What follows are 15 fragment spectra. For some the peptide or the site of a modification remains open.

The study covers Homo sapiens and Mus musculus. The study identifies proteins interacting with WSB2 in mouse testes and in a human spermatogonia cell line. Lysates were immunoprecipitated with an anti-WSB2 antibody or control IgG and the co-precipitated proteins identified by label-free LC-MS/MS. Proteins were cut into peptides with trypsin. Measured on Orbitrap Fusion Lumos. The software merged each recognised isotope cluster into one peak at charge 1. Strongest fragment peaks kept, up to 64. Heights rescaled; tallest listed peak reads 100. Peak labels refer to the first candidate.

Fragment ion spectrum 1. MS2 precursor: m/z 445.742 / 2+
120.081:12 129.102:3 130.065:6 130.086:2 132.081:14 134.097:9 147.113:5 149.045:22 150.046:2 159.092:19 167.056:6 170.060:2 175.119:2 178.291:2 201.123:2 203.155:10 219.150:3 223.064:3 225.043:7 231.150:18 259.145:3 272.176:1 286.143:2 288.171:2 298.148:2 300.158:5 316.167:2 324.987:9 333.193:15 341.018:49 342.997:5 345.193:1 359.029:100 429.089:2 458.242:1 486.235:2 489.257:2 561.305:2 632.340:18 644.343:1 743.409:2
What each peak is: y1+ (147.113), y2+ (333.193), y5+ (644.343), y6+ (743.409), y1-H2O+ (129.102), y1-NH3+ (130.086), b3-H2O+ (316.167), a2+ (219.150), imm(F) (120.081), imm(W) (159.092)
Potential peptides:
  FVSE(-h2o)LWK	very weak
  FVS(-h2o)ELWK	very weak
Observed mass: 889.469 Da

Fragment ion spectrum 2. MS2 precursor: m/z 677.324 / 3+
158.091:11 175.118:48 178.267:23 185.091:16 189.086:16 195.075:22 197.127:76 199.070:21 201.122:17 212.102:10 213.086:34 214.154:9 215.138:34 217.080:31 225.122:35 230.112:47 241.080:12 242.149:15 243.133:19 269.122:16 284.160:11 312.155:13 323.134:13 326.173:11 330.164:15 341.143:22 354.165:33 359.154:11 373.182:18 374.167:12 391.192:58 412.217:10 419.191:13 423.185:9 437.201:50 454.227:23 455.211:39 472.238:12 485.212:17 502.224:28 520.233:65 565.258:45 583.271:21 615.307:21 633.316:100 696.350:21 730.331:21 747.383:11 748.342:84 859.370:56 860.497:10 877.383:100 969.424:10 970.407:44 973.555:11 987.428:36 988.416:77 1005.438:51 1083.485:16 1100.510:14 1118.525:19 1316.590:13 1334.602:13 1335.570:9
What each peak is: y1+ (175.118), y3+ (391.192), y4+ (520.233), y5+ (633.316), y6+ (748.342), y7+ (877.383), y8+ (1005.438), y9+ (1118.525), y11+ (1334.602), b2+ (225.122), b3+ (354.165), b4+ (455.211), b5+ (583.271), b6+ (696.350), y1-NH3+ (158.091), y3-H2O+ (373.182), y3-NH3+ (374.167), y4-H2O+ (502.224), y5-H2O+ (615.307), y6-H2O+ (730.331), y7-H2O+ (859.370), y8-H2O+ (987.428), y8-NH3+ (988.416), y9-H2O+ (1100.510), y11-H2O+ (1316.590), b4-H2O+ (437.201), b5-H2O+ (565.258), a2+ (197.127), a3+ (326.173), int. SE-CO (189.086), int. SE-H2O (199.070), int. IS (201.122), int. TQ-H2O (212.102), int. QI-CO (214.154), int. LE-CO (215.138), int. SE (217.080), int. TQ (230.112), int. QI (242.149), int. LE (243.133), int. ISE-H2O (312.155), int. ISE (330.164), int. ETQ-H2O (341.143), int. ETQ (359.154), int. LETQ (472.238)
Potential peptides:
  (pyro)-ELETQISELQEDLESER	moderate
Observed mass: 2028.950 Da

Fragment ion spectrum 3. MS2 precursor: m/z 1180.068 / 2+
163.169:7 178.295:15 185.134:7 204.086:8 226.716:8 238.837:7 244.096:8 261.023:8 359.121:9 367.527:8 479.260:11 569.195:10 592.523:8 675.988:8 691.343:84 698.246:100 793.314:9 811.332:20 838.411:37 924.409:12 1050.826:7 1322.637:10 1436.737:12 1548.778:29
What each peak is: y4+ (479.260), y6+ (691.343), y7+ (838.411), y11+ (1322.637), y13+ (1548.778), b5+ (569.195), b6+ (698.246), b7+ (811.332), b8+ (924.409), b7-H2O+ (793.314)
Potential peptides:
  C(cam)PVDN(-nh3)EILLENQLFPDNFAK	very weak
Observed mass: 2358.121 Da

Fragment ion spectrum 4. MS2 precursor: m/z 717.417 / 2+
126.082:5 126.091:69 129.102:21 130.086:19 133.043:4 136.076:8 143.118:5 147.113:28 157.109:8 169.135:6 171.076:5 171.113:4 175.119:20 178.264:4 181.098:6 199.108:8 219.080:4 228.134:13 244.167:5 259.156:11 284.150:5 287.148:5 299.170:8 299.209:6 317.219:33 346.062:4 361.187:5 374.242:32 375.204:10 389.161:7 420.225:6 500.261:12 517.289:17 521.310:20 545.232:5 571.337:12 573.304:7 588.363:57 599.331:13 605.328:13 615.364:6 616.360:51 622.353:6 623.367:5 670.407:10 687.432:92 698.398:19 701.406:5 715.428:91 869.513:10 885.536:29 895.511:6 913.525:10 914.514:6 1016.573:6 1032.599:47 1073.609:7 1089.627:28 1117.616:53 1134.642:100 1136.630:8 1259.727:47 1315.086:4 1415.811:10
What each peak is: y1+ (147.113), y2+ (317.219), y3+ (374.242), y4+ (521.310), y5+ (622.353), b4+ (517.289), b5+ (616.360), b6+ (715.428), b8+ (913.525), b10+ (1117.616), y1-H2O+ (129.102), y1-NH3+ (130.086), y2-H2O+ (299.209), y5-NH3+ (605.328), y6-H2O+ (701.406), y11-H2O+ (1259.727), b2-NH3+ (287.148), b4-NH3+ (500.261), b5-NH3+ (599.331), b6-NH3+ (698.398), b8-H2O+ (895.511), a5+ (588.363), a6+ (687.432), a8+ (885.536), a10+ (1089.627), int. PT-CO (171.113), int. PT-H2O (181.098), int. PT (199.108), int. GK(ac) (228.134), int. FVN (361.187), int. FGK(ac) (375.204), int. PTFGK(ac) (573.304), imm(K(ac)-NH3) (126.091), imm(K(ac)) (143.118)
Potential peptides:
  RFVNVVPTFGK(ac)K	strong
Molecular formula: C68H108N18O16
Observed mass: 1432.819 Da

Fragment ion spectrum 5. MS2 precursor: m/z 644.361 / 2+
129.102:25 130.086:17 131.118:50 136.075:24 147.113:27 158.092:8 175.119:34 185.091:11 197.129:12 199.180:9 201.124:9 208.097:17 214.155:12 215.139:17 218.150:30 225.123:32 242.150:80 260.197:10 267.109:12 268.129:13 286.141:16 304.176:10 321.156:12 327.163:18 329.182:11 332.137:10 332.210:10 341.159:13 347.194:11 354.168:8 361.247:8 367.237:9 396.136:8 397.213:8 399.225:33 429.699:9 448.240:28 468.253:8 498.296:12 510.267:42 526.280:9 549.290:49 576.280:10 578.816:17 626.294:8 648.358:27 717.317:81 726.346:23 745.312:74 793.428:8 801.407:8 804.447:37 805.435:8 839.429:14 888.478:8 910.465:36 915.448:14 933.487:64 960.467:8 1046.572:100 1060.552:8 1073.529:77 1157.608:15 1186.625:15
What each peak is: y1+ (147.113), y2+ (218.150), y3+ (347.194), y4+ (448.240), y5+ (549.290), y6+ (648.358), y7+ (804.447), y8+ (933.487), y9+ (1046.572), b2+ (242.150), y1-H2O+ (129.102), y1-NH3+ (130.086), y2-NH3+ (201.124), y3-H2O+ (329.182), y10-NH3+ (1157.608), y10-H2O++ (578.816), b2-NH3+ (225.123), a2+ (214.155), int. LEK(fo) (399.225), int. LEK(fo)V (498.296)
Potential peptides:
  LQLEK(fo)VTTEAK	strong
Molecular formula: C56H98N14O20
Observed mass: 1286.707 Da

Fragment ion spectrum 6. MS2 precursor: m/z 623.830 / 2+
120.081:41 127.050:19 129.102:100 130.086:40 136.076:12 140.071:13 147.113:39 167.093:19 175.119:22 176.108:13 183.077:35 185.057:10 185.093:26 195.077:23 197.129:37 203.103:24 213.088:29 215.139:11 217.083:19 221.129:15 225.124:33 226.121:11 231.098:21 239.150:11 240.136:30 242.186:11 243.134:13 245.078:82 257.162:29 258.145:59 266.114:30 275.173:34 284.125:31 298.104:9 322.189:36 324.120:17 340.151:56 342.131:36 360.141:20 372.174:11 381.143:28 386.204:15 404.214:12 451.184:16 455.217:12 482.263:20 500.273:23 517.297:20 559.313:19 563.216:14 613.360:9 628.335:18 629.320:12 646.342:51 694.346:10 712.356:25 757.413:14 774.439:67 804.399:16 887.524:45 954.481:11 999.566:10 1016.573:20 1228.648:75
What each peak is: y1+ (147.113), y2+ (275.173), y3+ (404.214), y4+ (517.297), y5+ (646.342), y6+ (774.439), y7+ (887.524), y8+ (1016.573), y9++ (559.313), b2+ (231.098), b3+ (360.141), y1-H2O+ (129.102), y1-NH3+ (130.086), y2-H2O+ (257.162), y2-NH3+ (258.145), y3-H2O+ (386.204), y4-NH3+ (500.273), y5-H2O+ (628.335), y5-NH3+ (629.320), y6-NH3+ (757.413), b2-H2O+ (213.088), b3-H2O+ (342.131), b4-H2O+ (455.217), b6-H2O+ (712.356), b8-H2O+ (954.481), a2+ (203.103)
Potential peptides:
  ETELKELEQK	very strong
Molecular formula: C53H91N13O21
Observed mass: 1245.645 Da

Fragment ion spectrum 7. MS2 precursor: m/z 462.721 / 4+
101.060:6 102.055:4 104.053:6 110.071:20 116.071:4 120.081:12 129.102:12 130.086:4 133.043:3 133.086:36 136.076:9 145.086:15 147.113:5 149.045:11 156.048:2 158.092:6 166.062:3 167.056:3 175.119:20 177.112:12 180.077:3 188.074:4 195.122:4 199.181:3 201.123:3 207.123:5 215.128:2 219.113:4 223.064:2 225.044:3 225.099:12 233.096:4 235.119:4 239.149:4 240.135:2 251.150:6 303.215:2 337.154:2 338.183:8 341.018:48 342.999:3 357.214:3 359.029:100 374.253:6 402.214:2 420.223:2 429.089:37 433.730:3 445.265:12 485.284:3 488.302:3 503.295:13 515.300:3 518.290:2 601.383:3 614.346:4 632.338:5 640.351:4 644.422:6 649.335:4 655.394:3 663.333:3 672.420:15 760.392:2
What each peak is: y1+ (175.119), y4+ (420.223), y8++ (433.730), b2+ (225.099), b3+ (338.183), y1-NH3+ (158.092), y4-H2O+ (402.214), y5-H2O+ (515.300), imm(H) (110.071), imm(C(cam)) (133.043)
Potential peptides:
  SHLLNC(cam)C(cam)PHD(-h2o)VLSGTR	very weak
  SHLLNC(cam)C(cam)PHDVLS(-h2o)GTR	very weak
  SHLLNC(cam)C(cam)PHDVLSGT(-h2o)R	very weak
Observed mass: 1846.855 Da

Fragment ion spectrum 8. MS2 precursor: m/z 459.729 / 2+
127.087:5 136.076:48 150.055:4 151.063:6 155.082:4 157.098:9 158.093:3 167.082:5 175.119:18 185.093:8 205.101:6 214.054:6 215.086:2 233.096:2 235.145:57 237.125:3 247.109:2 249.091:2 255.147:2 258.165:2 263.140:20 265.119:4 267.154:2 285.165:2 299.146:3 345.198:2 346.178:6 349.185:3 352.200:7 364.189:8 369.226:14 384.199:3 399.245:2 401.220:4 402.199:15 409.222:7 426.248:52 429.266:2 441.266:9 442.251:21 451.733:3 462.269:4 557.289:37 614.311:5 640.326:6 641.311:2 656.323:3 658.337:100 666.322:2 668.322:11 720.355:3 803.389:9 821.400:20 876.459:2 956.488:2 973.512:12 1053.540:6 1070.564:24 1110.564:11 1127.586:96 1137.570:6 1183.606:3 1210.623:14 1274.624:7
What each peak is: y1+ (175.119), y3+ (369.226), y4+ (426.248), y6+ (656.323), b2+ (263.140), b3+ (346.178), y1-NH3+ (158.093), y2-NH3+ (255.147), y3-NH3+ (352.200), y4-NH3+ (409.222), a2+ (235.145), imm(Y) (136.076)
Potential peptides:
  VYT(-h2o)M(ox)GPPR	strong
Molecular formula: C41H63N11O11S
Observed mass: 917.443 Da

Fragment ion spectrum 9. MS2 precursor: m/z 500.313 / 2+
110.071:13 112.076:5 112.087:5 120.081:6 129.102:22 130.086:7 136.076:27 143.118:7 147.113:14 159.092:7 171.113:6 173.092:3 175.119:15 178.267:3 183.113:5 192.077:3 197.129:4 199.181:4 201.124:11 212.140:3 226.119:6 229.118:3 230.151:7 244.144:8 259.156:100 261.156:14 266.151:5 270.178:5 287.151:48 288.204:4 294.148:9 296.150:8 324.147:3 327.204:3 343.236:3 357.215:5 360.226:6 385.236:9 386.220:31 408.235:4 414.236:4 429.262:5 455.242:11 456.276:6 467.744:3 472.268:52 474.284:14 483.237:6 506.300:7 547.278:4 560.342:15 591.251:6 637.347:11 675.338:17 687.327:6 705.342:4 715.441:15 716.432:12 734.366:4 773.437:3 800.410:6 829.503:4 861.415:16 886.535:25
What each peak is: y1+ (147.113), y2+ (261.156), y3+ (360.226), y5+ (560.342), y6+ (716.432), y8+ (886.535), b2+ (171.113), y1-H2O+ (129.102), y1-NH3+ (130.086), a2+ (143.118)
Potential peptides:
  LGLK(fo)SLVNK	strong
Molecular formula: C45H82N12O13
Observed mass: 998.611 Da

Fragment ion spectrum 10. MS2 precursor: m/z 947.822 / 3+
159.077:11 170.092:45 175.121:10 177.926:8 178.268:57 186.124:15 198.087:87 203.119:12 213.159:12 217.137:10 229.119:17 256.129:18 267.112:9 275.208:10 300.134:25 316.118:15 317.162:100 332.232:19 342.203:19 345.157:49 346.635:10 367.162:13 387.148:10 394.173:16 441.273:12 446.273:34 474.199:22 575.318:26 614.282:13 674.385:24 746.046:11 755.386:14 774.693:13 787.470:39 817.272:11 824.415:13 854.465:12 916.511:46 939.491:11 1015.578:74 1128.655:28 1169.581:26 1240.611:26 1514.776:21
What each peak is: y2+ (275.208), y3+ (332.232), y4+ (446.273), y5+ (575.318), y6+ (674.385), y7+ (787.470), y8+ (916.511), y9+ (1015.578), y10+ (1128.655), b2+ (198.087), b3+ (345.157), b4+ (474.199), a2+ (170.092), a3+ (317.162), int. AS (159.077), int. GK (186.124), int. IV (213.159), int. EV (229.119), int. PAS (256.129), int. IVE (342.203), int. VELV (441.273)
Potential peptides:
  (+26)-NGFEPASLKEEVGEEAIVELVENGKK	strong
Observed mass: 2840.444 Da

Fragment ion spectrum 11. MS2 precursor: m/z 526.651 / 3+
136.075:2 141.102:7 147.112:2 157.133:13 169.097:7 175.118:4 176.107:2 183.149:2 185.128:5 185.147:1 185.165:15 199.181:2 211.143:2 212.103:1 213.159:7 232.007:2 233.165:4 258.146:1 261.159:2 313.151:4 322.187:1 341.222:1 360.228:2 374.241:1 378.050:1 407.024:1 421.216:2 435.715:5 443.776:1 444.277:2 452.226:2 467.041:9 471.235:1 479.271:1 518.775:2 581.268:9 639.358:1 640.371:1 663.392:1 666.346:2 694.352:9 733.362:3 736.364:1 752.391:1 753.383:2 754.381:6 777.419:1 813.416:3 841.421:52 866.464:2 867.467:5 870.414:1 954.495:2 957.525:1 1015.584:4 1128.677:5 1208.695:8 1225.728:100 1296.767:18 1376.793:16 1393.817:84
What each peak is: y1+ (147.112), y7++ (443.776), y8+ (1015.584), y9+ (1128.677), y10+ (1225.728), y11+ (1296.767), y12+ (1393.817), b2+ (185.128), y10-NH3+ (1208.695), y11-NH3++ (640.371), y12-NH3+ (1376.793), a2+ (157.133), int. PA-CO (141.102), int. PA (169.097), int. LP-CO (183.149), int. LP (211.143)
Potential peptides:
  ALPAPIERTISK(cam)PK	moderate
Observed mass: 1576.931 Da

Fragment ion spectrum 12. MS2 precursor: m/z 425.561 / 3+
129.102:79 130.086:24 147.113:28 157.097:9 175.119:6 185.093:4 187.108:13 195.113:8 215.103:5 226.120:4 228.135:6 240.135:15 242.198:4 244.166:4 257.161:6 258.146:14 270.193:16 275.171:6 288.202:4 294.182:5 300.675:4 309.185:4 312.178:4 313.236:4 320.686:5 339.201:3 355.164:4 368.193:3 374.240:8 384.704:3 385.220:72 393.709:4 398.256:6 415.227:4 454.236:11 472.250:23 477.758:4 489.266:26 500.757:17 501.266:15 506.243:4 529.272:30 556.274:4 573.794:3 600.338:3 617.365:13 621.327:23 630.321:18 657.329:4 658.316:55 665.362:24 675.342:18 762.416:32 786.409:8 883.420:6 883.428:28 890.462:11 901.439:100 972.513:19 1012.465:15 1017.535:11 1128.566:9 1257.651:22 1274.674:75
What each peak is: y1+ (147.113), y2+ (275.171), y3+ (374.240), y4+ (489.266), y5+ (617.365), y5++ (309.185), y8+ (890.462), b2+ (270.193), b3+ (385.220), b4+ (472.250), b5+ (529.272), b6+ (658.316), b7+ (786.409), b7++ (393.709), b8+ (901.439), b9++ (500.757), b10+ (1128.566), y1-H2O+ (129.102), y1-NH3+ (130.086), y2-H2O+ (257.161), y2-NH3+ (258.146), y5-NH3+ (600.338), y5-NH3++ (300.675), b3-NH3+ (368.193), b7-H2O++ (384.704), b8-H2O+ (883.428), b10-NH3++ (556.274), a2+ (242.198), a6+ (630.321), prec+ (1274.674), int. DV-CO (187.108), int. DV (215.103), int. VQ (228.135)
Potential peptides:
  RLN(deam)SGEKDVQK	very strong
Molecular formula: C52H91N17O20
Observed mass: 1273.661 Da

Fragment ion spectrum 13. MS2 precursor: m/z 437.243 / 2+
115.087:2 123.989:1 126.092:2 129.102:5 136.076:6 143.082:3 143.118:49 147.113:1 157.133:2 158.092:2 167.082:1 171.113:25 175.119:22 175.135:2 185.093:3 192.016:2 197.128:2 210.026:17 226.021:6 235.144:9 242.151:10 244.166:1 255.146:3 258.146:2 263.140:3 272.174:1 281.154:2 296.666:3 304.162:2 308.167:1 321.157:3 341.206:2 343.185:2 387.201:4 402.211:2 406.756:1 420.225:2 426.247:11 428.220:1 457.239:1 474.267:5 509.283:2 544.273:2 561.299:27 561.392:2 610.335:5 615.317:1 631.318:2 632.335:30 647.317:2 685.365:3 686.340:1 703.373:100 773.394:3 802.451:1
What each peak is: y1+ (175.119), y2+ (304.162), y3+ (474.267), y4+ (561.299), y4++ (281.154), y5+ (632.335), y6+ (703.373), y7+ (802.451), b2+ (171.113), b3+ (242.151), y1-NH3+ (158.092), y3-NH3+ (457.239), y4-NH3+ (544.273), y5-NH3+ (615.317), y6-H2O+ (685.365), y6-H2O++ (343.185), a2+ (143.118), int. AA-CO (115.087), int. AA (143.082), int. SK(ac) (258.146), imm(K(ac)-NH3) (126.092)
Potential peptides:
  AVAASK(ac)ER	strong
Molecular formula: C36H64N12O13
Observed mass: 872.471 Da

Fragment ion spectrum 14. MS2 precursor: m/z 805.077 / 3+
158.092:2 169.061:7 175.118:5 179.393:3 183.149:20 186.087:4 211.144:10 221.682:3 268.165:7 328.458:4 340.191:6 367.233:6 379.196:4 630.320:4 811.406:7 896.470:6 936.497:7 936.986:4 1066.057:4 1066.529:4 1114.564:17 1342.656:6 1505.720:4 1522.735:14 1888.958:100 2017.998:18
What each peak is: y1+ (175.118), y13+ (1522.735), y14++ (811.406), y15++ (896.470), y16+ (1888.958), y17+ (2017.998), y18++ (1066.057), y19++ (1114.564), b2+ (186.087), y12-NH3+ (1342.656), y13-NH3+ (1505.720), b2-NH3+ (169.061), b4-NH3+ (379.196), a2+ (158.092), int. PL-CO (183.149), int. PL (211.144), int. PK(ac) (268.165), int. PK(ac)V (367.233)
Potential peptides:
  GQPLEPK(ac)VYTMGPPREELSSR	weak
Observed mass: 2412.209 Da

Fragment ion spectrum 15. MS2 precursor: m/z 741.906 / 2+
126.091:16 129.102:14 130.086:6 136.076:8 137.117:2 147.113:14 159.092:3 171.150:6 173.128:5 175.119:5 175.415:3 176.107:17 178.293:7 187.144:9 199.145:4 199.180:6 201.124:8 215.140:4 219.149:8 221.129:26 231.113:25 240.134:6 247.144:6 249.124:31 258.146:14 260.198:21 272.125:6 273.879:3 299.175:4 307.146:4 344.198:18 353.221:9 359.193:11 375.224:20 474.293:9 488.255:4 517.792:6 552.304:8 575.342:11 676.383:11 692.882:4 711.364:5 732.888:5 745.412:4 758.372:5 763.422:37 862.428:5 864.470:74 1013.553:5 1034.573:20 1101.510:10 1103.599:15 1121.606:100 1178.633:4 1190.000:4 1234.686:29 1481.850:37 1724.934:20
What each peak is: y1+ (147.113), y2+ (260.198), y3+ (375.224), y4+ (474.293), y5+ (575.342), y6+ (676.383), y7+ (763.422), y8+ (864.470), y9+ (1034.573), y9++ (517.792), y10+ (1121.606), y11+ (1234.686), b2+ (249.124), y1-H2O+ (129.102), y1-NH3+ (130.086), y7-H2O+ (745.412), y10-H2O+ (1103.599), y10-H2O++ (552.304), b2-H2O+ (231.113), b3-H2O+ (344.198), a2+ (221.129), int. IS-CO (173.128), int. TI-CO (187.144), int. IS (201.124), int. TI (215.140), int. SK(ac)-H2O (240.134), int. SK(ac) (258.146), int. SK(ac)T (359.193), imm(K(ac)-NH3) (126.091)
Potential peptides:
  FTISK(ac)TSTTVDLK	strong
Molecular formula: C66H111N15O23
Observed mass: 1481.797 Da